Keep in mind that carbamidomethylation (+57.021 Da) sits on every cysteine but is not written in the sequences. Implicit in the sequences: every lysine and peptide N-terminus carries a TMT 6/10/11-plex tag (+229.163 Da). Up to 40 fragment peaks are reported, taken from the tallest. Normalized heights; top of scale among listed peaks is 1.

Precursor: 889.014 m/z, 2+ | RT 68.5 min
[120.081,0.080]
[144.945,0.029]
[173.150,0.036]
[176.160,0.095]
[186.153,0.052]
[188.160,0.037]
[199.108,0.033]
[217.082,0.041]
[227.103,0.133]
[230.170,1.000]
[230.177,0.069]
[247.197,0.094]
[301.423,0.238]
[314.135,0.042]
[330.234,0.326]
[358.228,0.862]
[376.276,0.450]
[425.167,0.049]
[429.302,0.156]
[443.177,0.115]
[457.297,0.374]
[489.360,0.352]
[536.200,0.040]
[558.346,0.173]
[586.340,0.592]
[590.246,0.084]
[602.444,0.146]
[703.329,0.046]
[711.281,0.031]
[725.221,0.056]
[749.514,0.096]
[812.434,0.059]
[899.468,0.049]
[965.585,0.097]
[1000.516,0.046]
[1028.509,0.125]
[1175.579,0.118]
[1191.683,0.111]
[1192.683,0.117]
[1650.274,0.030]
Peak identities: y1 = 376.276 | y2 = 489.360 | y3 = 602.444 | y4 = 749.514 | y6 = 965.585 | y8 = 1191.683 | b1 = 358.228 | b2 = 457.297 | b3 = 586.340 | b5 = 812.434 | b6 = 899.468 | b7 = 1028.509 | b8 = 1175.579 | a1 = 330.234 | a2 = 429.302 | a3 = 558.346 | a7 = 1000.516 | EP-CO internal = 199.108 | ES internal = 217.082 | EP internal = 227.103 | PES internal = 314.135 | EPES internal = 443.177 | PESEF internal = 590.246 | PESEFI internal = 703.329 | F immonium = 120.081 | tag ion = 230.170 | y8 isotope = 1192.683
Candidates, best first:
- QVEPESEFIIK - 99%
Modified residues: only the fixed ones; Chemical formula: C76[13C]8H135N15[15N]2O24; Theoretical neutral mass: 1776.0075 Da; Intensity explained: 87%; Protein's organism: Mus musculus; Neutral mass: 1776.013 Da

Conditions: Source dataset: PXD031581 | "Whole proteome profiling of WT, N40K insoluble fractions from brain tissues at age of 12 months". The sample derives from Mus musculus. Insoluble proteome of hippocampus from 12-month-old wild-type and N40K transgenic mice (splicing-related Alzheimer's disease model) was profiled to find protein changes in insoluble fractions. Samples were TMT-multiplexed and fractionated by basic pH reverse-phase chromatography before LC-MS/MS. Recorded for this sample: run type: fraction series; material: hippocampus; time: 12 months of age; extract: RIPA-insoluble fraction (8 M urea, 2% SDS); tmt mix: wild type and N40K transgenic; fraction: 35. Peptides were produced with trypsin as the protease. Fragmentation by HCD; spectra measured on Q Exactive HF.